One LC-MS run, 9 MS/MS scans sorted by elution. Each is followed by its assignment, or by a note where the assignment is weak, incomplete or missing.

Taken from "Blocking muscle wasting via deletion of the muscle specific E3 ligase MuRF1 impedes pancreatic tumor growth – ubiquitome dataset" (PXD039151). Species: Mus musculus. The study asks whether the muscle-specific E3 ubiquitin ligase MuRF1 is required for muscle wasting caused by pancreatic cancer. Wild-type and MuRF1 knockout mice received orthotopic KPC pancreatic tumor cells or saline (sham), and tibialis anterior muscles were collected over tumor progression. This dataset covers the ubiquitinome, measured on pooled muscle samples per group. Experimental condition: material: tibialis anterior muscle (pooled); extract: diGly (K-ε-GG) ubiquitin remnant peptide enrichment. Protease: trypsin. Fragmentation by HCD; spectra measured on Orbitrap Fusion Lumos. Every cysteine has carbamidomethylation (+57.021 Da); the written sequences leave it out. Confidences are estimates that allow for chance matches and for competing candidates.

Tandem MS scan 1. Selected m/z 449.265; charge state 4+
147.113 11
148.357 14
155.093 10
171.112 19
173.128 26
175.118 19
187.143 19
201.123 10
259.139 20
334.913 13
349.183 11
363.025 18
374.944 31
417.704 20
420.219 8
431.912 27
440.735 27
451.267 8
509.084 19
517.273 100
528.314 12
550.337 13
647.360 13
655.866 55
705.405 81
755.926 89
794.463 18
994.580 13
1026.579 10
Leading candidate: AVITVQRPGK(gg)IPASSR [0.99]
Modifications: a diglycine remnant of ubiquitin on K10; Formula: C77H136N26O23; Protein: Laminin subunit beta-1 (Lamb1, P02469); Protein positions: 627-642; Measured neutral mass: 1793.031 Da
Peaks accounted for:
147.113 11 n/a
148.357 14 n/a
155.093 10 n/a
171.112 19 b2
173.128 26 int TV-CO
175.118 19 y1
187.143 19 n/a
201.123 10 int TV
259.139 20 y5 2+
334.913 13 n/a
349.183 11 y3
363.025 18 n/a
374.944 31 n/a
417.704 20 n/a
420.219 8 y4
431.912 27 n/a
440.735 27 n/a
451.267 8 n/a
509.084 19 n/a
517.273 100 y5
528.314 12 n/a
550.337 13 n/a
647.360 13 y11-NH3 2+
655.866 55 y11 2+
705.405 81 y12 2+
755.926 89 y13 2+
794.463 18 n/a
994.580 13 n/a
1026.579 10 y9

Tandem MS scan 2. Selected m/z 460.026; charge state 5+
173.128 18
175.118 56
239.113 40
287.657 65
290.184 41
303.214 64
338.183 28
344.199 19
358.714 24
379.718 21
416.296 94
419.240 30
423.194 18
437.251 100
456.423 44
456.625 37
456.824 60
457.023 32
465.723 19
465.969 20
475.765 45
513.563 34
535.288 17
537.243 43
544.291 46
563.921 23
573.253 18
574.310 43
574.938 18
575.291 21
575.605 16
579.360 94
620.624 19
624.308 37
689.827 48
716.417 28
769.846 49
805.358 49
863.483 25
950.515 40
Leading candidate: HTVVHLACMCHSFHYIKR [0.99]
Modifications: only the fixed ones; Formula: C101H154N32O24S3; Protein: Very-long-chain enoyl-CoA reductase (Tecr, Q9CY27); Protein positions: 124-141; Measured neutral mass: 2295.094 Da
Peaks accounted for:
173.128 18 n/a
175.118 56 y1
239.113 40 b2
287.657 65 b5 2+
290.184 41 y4 2+
303.214 64 y2
338.183 28 b3
344.199 19 b6 2+
358.714 24 y5 2+
379.718 21 b7 2+
416.296 94 y3
419.240 30 b4-H2O
423.194 18 n/a
437.251 100 b4
456.423 44 precursor-H2O 5+
456.625 37 precursor-NH3 5+
456.824 60 precursor-NH3 5+ isotope
457.023 32 precursor-NH3 5+ 2nd isotope
465.723 19 n/a
465.969 20 n/a
475.765 45 y7 2+
513.563 34 y11 3+
535.288 17 y8-H2O 2+
537.243 43 y12 3+
544.291 46 y8 2+
563.921 23 n/a
573.253 18 b14 3+
574.310 43 b5
574.938 18 y13 3+
575.291 21 n/a
575.605 16 n/a
579.360 94 y4
620.624 19 y14 3+
624.308 37 y9 2+
689.827 48 y10 2+
716.417 28 y5
769.846 49 y11 2+
805.358 49 y12 2+
863.483 25 y6
950.515 40 y7

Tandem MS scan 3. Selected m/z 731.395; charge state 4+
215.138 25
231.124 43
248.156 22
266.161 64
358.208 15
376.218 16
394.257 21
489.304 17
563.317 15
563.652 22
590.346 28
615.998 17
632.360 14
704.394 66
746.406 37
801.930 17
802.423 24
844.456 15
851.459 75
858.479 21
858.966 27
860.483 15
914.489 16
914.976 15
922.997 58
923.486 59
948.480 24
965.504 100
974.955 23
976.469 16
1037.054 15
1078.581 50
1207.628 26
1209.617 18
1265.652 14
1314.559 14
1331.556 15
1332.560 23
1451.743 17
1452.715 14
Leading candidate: KHKPPKVQEK(gg)CQLEINFNTLQTK [0.60]; or KHKPPK(gg)VQEKCQLEINFNTLQTK [0.40]
Same sequence; the site is what is uncertain.
Protein: Alpha-actinin-2 (Actn2, Q9JI91); Protein positions: 329-351; Measured neutral mass: 2921.551 Da
Peaks accounted for under the best match:
215.138 25 int TL
231.124 43 n/a
248.156 22 y2
266.161 64 b2
358.208 15 b9 3+
376.218 16 y3
394.257 21 b3
489.304 17 y4
563.317 15 n/a
563.652 22 n/a
590.346 28 y5
615.998 17 n/a
632.360 14 n/a
704.394 66 y6
746.406 37 n/a
801.930 17 b12 2+
802.423 24 n/a
844.456 15 n/a
851.459 75 y7
858.479 21 b13 2+
858.966 27 n/a
860.483 15 n/a
914.489 16 b14-NH3 2+
914.976 15 n/a
922.997 58 b14 2+
923.486 59 n/a
948.480 24 y8-NH3
965.504 100 y8
974.955 23 n/a
976.469 16 n/a
1037.054 15 n/a
1078.581 50 y9
1207.628 26 y10
1209.617 18 n/a
1265.652 14 b20-NH3 2+
1314.559 14 n/a
1331.556 15 n/a
1332.560 23 n/a
1451.743 17 n/a
1452.715 14 n/a

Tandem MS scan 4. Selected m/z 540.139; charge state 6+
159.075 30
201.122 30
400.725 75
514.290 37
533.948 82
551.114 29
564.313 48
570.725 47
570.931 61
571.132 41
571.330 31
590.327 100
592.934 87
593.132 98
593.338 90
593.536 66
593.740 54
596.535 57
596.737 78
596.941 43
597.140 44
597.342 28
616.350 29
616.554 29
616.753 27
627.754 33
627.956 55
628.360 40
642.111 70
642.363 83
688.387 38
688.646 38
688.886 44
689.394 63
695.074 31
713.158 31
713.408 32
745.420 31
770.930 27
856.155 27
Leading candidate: TGVEVGKPTHFTVLTKGAGKAKLDVHFAGAAK [0.60]
Measured neutral mass: 3234.790 Da
Peaks accounted for:
159.075 30 b2
201.122 30 y2-NH3
400.725 75 y8 2+
514.290 37 y16 3+
533.948 82 n/a
551.114 29 n/a
564.313 48 y6
570.725 47 n/a
570.931 61 n/a
571.132 41 n/a
571.330 31 n/a
590.327 100 n/a
592.934 87 n/a
593.132 98 n/a
593.338 90 n/a
593.536 66 n/a
593.740 54 n/a
596.535 57 n/a
596.737 78 n/a
596.941 43 n/a
597.140 44 n/a
597.342 28 n/a
616.350 29 n/a
616.554 29 n/a
616.753 27 n/a
627.754 33 n/a
627.956 55 n/a
628.360 40 y19 3+
642.111 70 n/a
642.363 83 n/a
688.387 38 n/a
688.646 38 n/a
688.886 44 n/a
689.394 63 n/a
695.074 31 y21 3+
713.158 31 n/a
713.408 32 n/a
745.420 31 n/a
770.930 27 y16 2+
856.155 27 n/a

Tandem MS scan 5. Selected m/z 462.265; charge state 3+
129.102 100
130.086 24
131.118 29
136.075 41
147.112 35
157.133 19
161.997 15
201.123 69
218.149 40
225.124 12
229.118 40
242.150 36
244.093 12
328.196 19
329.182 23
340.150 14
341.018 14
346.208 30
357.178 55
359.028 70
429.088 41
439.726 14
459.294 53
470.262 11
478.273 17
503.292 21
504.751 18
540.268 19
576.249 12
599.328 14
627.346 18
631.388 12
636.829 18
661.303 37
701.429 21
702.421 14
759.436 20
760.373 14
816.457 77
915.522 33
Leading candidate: LQDLVDK(gg)LQAK [0.99]
Modifications: a diglycine remnant of ubiquitin on K7; Formula: C60H105N17O20; Measured neutral mass: 1383.773 Da
Peaks accounted for:
129.102 100 y1-H2O
130.086 24 y1-NH3
131.118 29 n/a
136.075 41 n/a
147.112 35 y1
157.133 19 n/a
161.997 15 n/a
201.123 69 y2-NH3
218.149 40 y2
225.124 12 b2-NH3
229.118 40 int DL
242.150 36 b2
244.093 12 int QD
328.196 19 y3-H2O
329.182 23 a3
340.150 14 b3-NH3
341.018 14 n/a
346.208 30 y3
357.178 55 b3
359.028 70 n/a
429.088 41 n/a
439.726 14 n/a
459.294 53 y4
470.262 11 b4
478.273 17 n/a
503.292 21 n/a
504.751 18 n/a
540.268 19 n/a
576.249 12 n/a
599.328 14 n/a
627.346 18 y10-H2O 2+
631.388 12 n/a
636.829 18 n/a
661.303 37 n/a
701.429 21 y5
702.421 14 n/a
759.436 20 n/a
760.373 14 n/a
816.457 77 y6
915.522 33 y7

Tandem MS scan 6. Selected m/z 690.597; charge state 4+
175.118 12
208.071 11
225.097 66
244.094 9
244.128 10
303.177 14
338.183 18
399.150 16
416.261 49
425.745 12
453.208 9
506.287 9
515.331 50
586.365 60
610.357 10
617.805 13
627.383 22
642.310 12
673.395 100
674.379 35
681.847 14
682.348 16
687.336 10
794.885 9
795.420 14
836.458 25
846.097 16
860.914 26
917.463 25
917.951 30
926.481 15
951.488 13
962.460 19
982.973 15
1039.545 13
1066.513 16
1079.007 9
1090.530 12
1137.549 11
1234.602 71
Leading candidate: SHIDKTLMLNEDKPADDYSAVLQR [0.99]
Modifications: none; Formula: C118H191N33O41S; Protein: Sarcalumenin (Srl, Q7TQ48); Protein positions: 35-58; Measured neutral mass: 2758.359 Da
Peaks accounted for:
175.118 12 y1
208.071 11 n/a
225.097 66 b2
244.094 9 int NE
244.128 10 int DK
303.177 14 y2
338.183 18 b3
399.150 16 int PADD
416.261 49 y3
425.745 12 n/a
453.208 9 b4
506.287 9 n/a
515.331 50 y4
586.365 60 y5
610.357 10 n/a
617.805 13 y11 2+
627.383 22 n/a
642.310 12 n/a
673.395 100 y6
674.379 35 n/a
681.847 14 y12 2+
682.348 16 b6
687.336 10 n/a
794.885 9 y14-H2O 2+
795.420 14 n/a
836.458 25 y7
846.097 16 n/a
860.914 26 y15 2+
917.463 25 y16 2+
917.951 30 n/a
926.481 15 b8
951.488 13 y8
962.460 19 b17 2+
982.973 15 y17 2+
1039.545 13 b9
1066.513 16 y9
1079.007 9 n/a
1090.530 12 n/a
1137.549 11 y10
1234.602 71 y11

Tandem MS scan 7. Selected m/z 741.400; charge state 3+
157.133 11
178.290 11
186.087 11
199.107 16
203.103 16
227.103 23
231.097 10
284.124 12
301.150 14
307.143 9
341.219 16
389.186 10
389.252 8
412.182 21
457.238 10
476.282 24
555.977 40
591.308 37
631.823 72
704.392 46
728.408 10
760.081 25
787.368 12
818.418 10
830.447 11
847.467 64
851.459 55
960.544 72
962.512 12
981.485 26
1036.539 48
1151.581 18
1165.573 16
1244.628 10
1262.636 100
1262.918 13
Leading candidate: YKVLNASAIPEGQFIDSK(gg)K [0.95]
Modifications: a diglycine remnant of ubiquitin on K18; Formula: C100H160N26O31; Measured neutral mass: 2221.178 Da
Peaks accounted for:
157.133 11 n/a
178.290 11 n/a
186.087 11 int NA
199.107 16 int PE-CO
203.103 16 n/a
227.103 23 int PE
231.097 10 n/a
284.124 12 int PEG
301.150 14 n/a
307.143 9 n/a
341.219 16 n/a
389.186 10 n/a
389.252 8 y2
412.182 21 int PEGQ
457.238 10 n/a
476.282 24 y3
555.977 40 n/a
591.308 37 y4
631.823 72 y10 2+
704.392 46 y5
728.408 10 n/a
760.081 25 n/a
787.368 12 n/a
818.418 10 n/a
830.447 11 b8-NH3
847.467 64 b8
851.459 55 y6
960.544 72 b9
962.512 12 n/a
981.485 26 n/a
1036.539 48 y8
1151.581 18 n/a
1165.573 16 y9
1244.628 10 y10-H2O
1262.636 100 y10
1262.918 13 n/a

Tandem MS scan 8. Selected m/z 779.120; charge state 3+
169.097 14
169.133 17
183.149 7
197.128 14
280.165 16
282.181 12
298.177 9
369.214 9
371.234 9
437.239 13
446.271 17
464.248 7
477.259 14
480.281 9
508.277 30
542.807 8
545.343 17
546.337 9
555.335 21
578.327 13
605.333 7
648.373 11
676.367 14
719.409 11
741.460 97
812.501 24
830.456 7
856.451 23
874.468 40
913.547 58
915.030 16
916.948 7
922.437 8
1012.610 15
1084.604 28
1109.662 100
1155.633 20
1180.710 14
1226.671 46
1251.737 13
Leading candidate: APPIEPAPTPIAAPVTAPVVGK(gg)K [0.98]
Modifications: a diglycine remnant of ubiquitin on K22; Formula: C108H179N27O30; Protein: Titin (Ttn, A2ASS6); Protein positions: 12824-12846; Measured neutral mass: 2334.338 Da
Peaks accounted for:
169.097 14 b2
169.133 17 int PV-CO
183.149 7 n/a
197.128 14 int PV
280.165 16 int PVT-H2O
282.181 12 int PIA
298.177 9 int PVT
369.214 9 int APVT
371.234 9 y6 2+
437.239 13 int PPIE
446.271 17 y3
464.248 7 int PAPTP
477.259 14 n/a
480.281 9 a5
508.277 30 b5
542.807 8 n/a
545.343 17 y4
546.337 9 y10-H2O 2+
555.335 21 y10 2+
578.327 13 n/a
605.333 7 b6
648.373 11 a7
676.367 14 b7
719.409 11 n/a
741.460 97 y6
812.501 24 y7
830.456 7 n/a
856.451 23 b9-H2O
874.468 40 b9
913.547 58 y8
915.030 16 n/a
916.948 7 n/a
922.437 8 n/a
1012.610 15 y9
1084.604 28 b11
1109.662 100 y10
1155.633 20 b12
1180.710 14 y11
1226.671 46 b13
1251.737 13 y12

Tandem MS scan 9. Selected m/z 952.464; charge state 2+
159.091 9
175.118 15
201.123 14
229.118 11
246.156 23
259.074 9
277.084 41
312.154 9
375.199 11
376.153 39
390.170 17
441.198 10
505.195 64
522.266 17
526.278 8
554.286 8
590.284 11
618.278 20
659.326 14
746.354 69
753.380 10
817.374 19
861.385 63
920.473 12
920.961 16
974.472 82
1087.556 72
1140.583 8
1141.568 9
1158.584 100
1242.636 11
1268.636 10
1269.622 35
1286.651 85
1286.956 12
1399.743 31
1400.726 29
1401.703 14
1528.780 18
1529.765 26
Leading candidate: DLM(ox)ELQALIDSHFEAR [0.99]
Modifications: oxidation on M3; Formula: C82H130N22O28S; Protein: Troponin T, fast skeletal muscle (Tnnt3, Q9QZ47); Protein positions: 81-96; Measured neutral mass: 1902.913 Da
Peaks accounted for:
159.091 9 n/a
175.118 15 y1
201.123 14 a2
229.118 11 b2
246.156 23 y2
259.074 9 int M(ox)E-H2O
277.084 41 int M(ox)E
312.154 9 b3-CH4SO
375.199 11 y3
376.153 39 b3
390.170 17 int LM(ox)E
441.198 10 b4-CH4SO
505.195 64 b4
522.266 17 y4
526.278 8 n/a
554.286 8 b5-CH4SO
590.284 11 a5
618.278 20 b5
659.326 14 y5
746.354 69 n/a
753.380 10 b7-CH4SO
817.374 19 b7
861.385 63 y7
920.473 12 n/a
920.961 16 n/a
974.472 82 y8
1087.556 72 y9
1140.583 8 n/a
1141.568 9 y10-NH3
1158.584 100 b10
1242.636 11 n/a
1268.636 10 y11-H2O
1269.622 35 y11-NH3
1286.651 85 y11
1286.956 12 n/a
1399.743 31 y12
1400.726 29 n/a
1401.703 14 n/a
1528.780 18 y13
1529.765 26 n/a